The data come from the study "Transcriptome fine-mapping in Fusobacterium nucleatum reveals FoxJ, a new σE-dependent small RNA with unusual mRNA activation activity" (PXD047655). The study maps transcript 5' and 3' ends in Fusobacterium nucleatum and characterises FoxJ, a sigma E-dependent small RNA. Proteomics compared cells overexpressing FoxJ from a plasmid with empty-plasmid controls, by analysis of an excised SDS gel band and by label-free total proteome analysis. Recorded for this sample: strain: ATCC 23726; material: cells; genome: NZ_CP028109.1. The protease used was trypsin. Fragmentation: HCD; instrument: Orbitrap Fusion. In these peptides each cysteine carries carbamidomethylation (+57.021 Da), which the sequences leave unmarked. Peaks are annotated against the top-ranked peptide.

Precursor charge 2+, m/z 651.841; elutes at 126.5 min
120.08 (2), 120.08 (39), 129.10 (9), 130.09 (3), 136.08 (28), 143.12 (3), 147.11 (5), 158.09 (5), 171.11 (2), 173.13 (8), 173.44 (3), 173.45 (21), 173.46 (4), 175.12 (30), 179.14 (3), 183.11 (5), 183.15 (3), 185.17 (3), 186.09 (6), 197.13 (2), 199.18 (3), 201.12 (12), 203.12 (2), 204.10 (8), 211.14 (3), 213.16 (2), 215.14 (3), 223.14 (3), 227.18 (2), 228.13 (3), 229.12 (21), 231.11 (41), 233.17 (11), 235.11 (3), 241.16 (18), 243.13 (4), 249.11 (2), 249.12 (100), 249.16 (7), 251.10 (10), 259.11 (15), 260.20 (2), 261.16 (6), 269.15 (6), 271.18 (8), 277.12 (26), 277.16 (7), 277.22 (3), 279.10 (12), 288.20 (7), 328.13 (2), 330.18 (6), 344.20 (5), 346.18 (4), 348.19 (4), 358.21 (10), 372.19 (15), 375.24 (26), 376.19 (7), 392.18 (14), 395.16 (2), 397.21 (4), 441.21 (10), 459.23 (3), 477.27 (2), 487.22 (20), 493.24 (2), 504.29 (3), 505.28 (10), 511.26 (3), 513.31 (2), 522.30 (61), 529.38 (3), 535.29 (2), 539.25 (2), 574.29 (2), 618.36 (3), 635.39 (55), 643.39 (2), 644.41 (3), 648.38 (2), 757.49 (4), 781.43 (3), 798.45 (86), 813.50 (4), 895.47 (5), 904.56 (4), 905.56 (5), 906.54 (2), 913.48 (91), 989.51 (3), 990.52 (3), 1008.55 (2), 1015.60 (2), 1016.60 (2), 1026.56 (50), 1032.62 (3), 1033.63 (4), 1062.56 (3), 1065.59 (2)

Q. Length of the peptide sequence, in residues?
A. The peptide is 10 residues long.

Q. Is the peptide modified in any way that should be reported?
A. Nope.

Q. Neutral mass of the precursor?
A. Take the m/z, subtract 1.00728, multiply what remains by 2, and you get 1301.667 Da.

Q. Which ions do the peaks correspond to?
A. 175.12 [y1]; 288.20 [y2]; 375.24 [y3]; 522.30 [y4]; 635.39 [y5]; 798.45 [y6]; 913.48 [y7]; 1026.56 [y8]; 277.12 [b2]; 158.09 [y1-NH3]; 271.18 [y2-NH3]; 358.21 [y3-NH3]; 504.29 [y4-H2O]; 505.28 [y4-NH3]; 618.36 [y5-NH3]; 781.43 [y6-NH3]; 895.47 [y7-H2O]; 1008.55 [y8-H2O]; 259.11 [b2-H2O]; 372.19 [b3-H2O]; 487.22 [b4-H2O]; 249.12 [a2]; 173.13 [internal-SI-CO]; 183.11 [internal-SI-H2O]; 201.12 [internal-SI]; 229.12 [internal-LD]; 233.17 [internal-FL-CO]; 235.11 [internal-FS]; 249.16 [internal-YL-CO]; 251.10 [internal-DY-CO]; 261.16 [internal-FL]; 277.16 [internal-YL]; 279.10 [internal-DY]; 330.18 [internal-LFS-H2O]; 348.19 [internal-LFS]; 376.19 [internal-FLD]; 392.18 [internal-LDY]; 511.26 [internal-YLFS]; 539.25 [internal-FLDY]; 120.08 [immonium F]; 136.08 [immonium Y]

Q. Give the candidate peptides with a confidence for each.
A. EFLDYLFSIR, very high